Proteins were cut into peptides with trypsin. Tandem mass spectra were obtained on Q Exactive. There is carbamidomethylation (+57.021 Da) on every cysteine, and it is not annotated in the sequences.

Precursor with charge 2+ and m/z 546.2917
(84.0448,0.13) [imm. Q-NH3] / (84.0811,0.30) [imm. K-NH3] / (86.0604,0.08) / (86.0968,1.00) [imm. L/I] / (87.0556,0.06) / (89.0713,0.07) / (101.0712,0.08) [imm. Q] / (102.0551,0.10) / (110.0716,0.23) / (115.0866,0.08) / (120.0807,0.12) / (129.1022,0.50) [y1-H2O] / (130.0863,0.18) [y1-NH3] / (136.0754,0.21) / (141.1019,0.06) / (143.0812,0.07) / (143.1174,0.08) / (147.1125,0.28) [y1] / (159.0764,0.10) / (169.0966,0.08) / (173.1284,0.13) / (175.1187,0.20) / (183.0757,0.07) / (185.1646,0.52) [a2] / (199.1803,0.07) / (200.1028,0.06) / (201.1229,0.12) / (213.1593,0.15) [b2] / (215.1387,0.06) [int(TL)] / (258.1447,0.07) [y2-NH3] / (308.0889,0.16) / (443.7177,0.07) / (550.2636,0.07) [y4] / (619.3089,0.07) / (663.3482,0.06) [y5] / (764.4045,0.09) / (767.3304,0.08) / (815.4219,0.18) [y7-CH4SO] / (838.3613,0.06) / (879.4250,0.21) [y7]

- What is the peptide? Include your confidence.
  VLDTLM(ox)QQK
Estimated confidence: 99%
Lower-ranked matches: none close